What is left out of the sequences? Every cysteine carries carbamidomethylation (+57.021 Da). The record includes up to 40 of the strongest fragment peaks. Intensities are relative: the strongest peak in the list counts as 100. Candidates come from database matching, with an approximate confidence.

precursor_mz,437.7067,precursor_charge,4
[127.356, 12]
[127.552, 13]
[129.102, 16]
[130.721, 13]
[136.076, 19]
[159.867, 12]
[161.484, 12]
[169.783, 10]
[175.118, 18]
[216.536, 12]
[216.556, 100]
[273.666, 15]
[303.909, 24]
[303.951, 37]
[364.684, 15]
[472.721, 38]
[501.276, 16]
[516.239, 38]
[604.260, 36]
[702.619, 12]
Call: GDKTSDLSSEAHCGKR
Estimated probability: 90%
Elemental formula: C68H114N24O28S
Calculated monoisotopic mass: 1746.7955 Da
Intensity explained: 31%
Cleavages seen: 5 of 15
Neutral mass: 1746.798 Da
Order taken from the database: G1-D6, S9-E10, A11-K15
Annotated peaks:
472.721,y8++
516.239,y9++
604.260,b6
175.118,y1
364.684,y6++

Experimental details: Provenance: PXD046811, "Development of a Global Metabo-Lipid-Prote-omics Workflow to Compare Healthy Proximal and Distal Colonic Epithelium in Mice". The sample under study is from Mus musculus. Proteins were cut into peptides with trypsin. Fragmentation: HCD; instrument: Q Exactive HF-X.